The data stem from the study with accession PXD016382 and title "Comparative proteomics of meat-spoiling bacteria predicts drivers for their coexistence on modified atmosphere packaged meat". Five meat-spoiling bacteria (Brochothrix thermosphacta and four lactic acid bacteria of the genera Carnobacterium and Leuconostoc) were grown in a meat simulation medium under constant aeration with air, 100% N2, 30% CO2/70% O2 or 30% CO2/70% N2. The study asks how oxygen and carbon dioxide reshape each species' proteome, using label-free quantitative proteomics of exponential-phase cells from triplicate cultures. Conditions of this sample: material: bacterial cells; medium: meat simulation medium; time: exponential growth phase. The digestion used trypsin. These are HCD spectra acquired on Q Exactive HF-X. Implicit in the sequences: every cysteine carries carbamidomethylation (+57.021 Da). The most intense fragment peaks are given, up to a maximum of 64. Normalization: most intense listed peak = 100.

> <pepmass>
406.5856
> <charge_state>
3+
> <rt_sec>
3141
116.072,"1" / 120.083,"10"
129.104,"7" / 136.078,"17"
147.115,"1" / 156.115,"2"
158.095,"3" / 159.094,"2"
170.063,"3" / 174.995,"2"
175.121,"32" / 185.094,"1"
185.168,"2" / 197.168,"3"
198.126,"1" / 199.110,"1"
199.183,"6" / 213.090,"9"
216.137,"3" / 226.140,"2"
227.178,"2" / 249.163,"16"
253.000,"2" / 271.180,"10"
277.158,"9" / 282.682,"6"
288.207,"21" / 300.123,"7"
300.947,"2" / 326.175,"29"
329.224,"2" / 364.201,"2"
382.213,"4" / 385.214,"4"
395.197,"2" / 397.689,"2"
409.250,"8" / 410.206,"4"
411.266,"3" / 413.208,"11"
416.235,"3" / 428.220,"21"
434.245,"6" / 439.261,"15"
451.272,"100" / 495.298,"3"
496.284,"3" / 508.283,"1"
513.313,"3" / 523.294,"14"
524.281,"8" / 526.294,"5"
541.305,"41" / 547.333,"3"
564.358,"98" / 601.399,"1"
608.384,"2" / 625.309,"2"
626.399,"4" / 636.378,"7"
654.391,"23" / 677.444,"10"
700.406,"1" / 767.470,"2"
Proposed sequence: KSPDLLIYLR, high, 99%
Mods: none; Calculated monoisotopic mass: 1216.7180 Da; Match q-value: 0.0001; Protein: Deoxynucleoside kinase (RAK27_08135, A0AAW9JTM2); Location: 127-136; Species: Carnobacterium maltaromaticum; Precursor neutral mass: 1216.735 Da; Order taken from the database: K1-S2, P3-D4
Labelled peaks:
Imm-Y 136.078
y1-NH3 158.095
y1 175.121
internal-SP 185.094
b2-H2O 198.126
b2-NH3 199.110
internal-LL-CO 199.183
internal-PD 213.090
b2 216.137
y3²⁺ 226.140
internal-LL 227.178
internal-IY-CO 249.163
y2-NH3 271.180
internal-IY 277.158
y4²⁺ 282.682
y2 288.207
internal-SPD 300.123
internal-PDL 326.175
b4-H2O 410.206
internal-SPDL 413.208
b4 428.220
y3-NH3 434.245
internal-PDLL 439.261
y3 451.272
b9-H2O²⁺ 513.313
b5-H2O 523.294
b5-NH3 524.281
b5 541.305
y4-NH3 547.333
y4 564.358
a6 626.399
b6-H2O 636.378
b6 654.391
y5 677.444
b7 767.470